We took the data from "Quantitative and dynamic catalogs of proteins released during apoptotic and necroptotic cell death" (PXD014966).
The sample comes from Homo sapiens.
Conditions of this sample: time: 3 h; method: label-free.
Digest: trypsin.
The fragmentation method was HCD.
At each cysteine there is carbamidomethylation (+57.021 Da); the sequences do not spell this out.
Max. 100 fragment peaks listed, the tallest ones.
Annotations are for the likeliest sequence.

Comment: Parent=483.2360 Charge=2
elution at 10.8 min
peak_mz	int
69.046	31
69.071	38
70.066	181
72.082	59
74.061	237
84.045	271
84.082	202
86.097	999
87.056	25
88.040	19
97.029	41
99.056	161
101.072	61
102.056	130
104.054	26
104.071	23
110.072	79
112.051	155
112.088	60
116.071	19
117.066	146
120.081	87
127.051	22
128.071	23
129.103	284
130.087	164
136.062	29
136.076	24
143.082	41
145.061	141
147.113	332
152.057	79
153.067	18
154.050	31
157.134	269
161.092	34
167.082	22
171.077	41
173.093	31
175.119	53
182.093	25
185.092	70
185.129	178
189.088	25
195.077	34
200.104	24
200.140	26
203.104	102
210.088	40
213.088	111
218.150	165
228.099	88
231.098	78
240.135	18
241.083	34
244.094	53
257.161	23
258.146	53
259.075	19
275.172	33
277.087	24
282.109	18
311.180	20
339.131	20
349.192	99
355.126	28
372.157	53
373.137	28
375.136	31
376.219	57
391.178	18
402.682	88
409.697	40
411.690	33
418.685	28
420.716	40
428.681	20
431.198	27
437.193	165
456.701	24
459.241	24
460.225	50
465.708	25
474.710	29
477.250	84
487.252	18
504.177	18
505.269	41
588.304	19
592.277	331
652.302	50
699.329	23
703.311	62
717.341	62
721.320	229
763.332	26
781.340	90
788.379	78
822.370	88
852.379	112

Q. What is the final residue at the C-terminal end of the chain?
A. Lysine (K).

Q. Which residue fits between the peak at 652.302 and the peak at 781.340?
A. It works out to 129.038, which fits glutamate (E) (residue mass 129.043).

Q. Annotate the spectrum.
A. 147.113: y1 +K, 275.172: y2 +Q, 376.219: y3 +T, 505.269: y4 +E, 652.302: y5 +M[Oxidation], 781.340: y6 +E, 391.178: y6^2, 852.379: y7 +A, 185.129: b2 +IA, 129.103: y1-18, 130.087: y1-17, 257.161: y2-18, 258.146: y2-17, 487.252: y4-18, 588.304: y5-64, 717.341: y6-64, 763.332: y6-18, 788.379: y7-64, 157.134: a2, 74.061: immonium T, 84.045: immonium E-18, 84.082: immonium K-17, 86.097: immonium L/I, 101.072: immonium Q, 102.056: immonium E, 104.054: immonium M

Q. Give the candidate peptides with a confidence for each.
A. IAEM[Oxidation]ETQK
Confidence: 0.99

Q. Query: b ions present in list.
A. b2.

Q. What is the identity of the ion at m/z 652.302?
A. m/z 652.302 is assigned as y5, that is, the last 5 residues (METQK), charge 1+.

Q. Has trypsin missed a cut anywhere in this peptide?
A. Missed sites: 0.